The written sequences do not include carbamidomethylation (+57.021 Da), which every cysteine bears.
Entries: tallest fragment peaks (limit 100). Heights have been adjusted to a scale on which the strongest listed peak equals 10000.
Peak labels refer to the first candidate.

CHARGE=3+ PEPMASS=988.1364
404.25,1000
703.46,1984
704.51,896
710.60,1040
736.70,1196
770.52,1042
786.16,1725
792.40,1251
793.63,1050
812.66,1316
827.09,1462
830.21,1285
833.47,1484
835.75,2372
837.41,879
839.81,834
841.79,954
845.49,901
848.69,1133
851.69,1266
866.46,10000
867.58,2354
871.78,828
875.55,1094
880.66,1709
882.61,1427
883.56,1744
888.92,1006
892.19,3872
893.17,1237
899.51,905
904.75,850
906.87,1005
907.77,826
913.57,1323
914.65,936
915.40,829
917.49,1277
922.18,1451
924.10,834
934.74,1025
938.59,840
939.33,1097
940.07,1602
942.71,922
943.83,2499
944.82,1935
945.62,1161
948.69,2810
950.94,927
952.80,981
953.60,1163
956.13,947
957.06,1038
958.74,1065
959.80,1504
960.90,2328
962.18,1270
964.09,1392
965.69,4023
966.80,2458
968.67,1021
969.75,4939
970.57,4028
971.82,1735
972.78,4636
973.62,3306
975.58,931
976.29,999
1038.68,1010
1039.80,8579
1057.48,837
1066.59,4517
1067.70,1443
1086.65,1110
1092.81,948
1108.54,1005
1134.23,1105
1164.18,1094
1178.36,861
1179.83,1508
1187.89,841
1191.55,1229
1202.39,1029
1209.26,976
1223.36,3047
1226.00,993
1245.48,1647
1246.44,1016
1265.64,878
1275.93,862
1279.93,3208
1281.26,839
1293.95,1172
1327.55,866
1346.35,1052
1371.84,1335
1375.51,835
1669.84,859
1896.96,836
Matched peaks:
y3	404.25
y6	703.46
y6 iso1	704.51
b15-H2O++	827.09
y7	866.46
y7 iso1	867.58
b16-H2O++	883.56
b16++	892.19
y8	965.69
y8 iso1	966.80
y17++	975.58
y18++ or b19-H2O++	1039.80
y9	1066.59
y9 iso1	1067.70
y10	1179.83
b22++	1223.36
b23++	1279.93
b12	1327.55
b17	1896.96
Top hit: FNFSDDSAETNVN[Deamidated]EVLITVYDALQEK
Confidence: 0.50
Runners-up: FNFSDDSAETN[Deamidated]VNEVLITVYDALQEK [0.25]; FN[Deamidated]FSDDSAETNVNEVLITVYDALQEK [0.05]; FNFSDDSAETNVNEVLITVYDALQEK selected as M+1 [0.05]
Protein match: UPF0297 protein YrzL (yrzL, Q7WY61)
Residues: 10-35
Species: Bacillus subtilis
Measured neutral mass: 2961.387 Da

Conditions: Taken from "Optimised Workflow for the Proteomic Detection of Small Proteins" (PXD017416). Taxon: Bacillus subtilis subsp. subtilis str. 168. Experimental condition: strain: 168 trp+; material: cells (intracellular proteins); extract: Lys-C digest; method: LTQ Orbitrap Elite, CID. Fragmented using CID. Fragment m/z values are accurate only to about 0.5.